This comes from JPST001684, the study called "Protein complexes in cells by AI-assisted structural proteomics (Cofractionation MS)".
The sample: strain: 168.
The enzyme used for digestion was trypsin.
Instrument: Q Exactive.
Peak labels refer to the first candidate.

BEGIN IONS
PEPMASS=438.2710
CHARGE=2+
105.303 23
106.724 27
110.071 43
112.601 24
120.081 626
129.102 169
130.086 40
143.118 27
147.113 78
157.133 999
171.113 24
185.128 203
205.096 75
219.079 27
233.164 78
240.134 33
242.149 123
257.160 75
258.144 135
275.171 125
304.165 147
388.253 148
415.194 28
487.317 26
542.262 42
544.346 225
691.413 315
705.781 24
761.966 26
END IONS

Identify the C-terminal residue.
That is lysine (K).

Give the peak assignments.
- imm(F), 120.081
- y1-H2O, 129.102
- y1-NH3, 130.086
- y1, 147.113
- a2, 157.133
- b2, 185.128
- int FG, 205.096
- int LQ, 242.149
- y2-H2O, 257.160
- y2-NH3, 258.144
- y2, 275.171
- int FGV, 304.165
- y3, 388.253
- y5, 544.346
- y6, 691.413

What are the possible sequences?
ALFGVLQK (99%)

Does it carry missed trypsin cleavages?
It has none.

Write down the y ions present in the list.
y1, y2, y3, y5 and y6.

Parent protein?
PTS system glucose-specific EIICBA component (ptsG, P20166), residues 4 to 11.

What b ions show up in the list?
b2.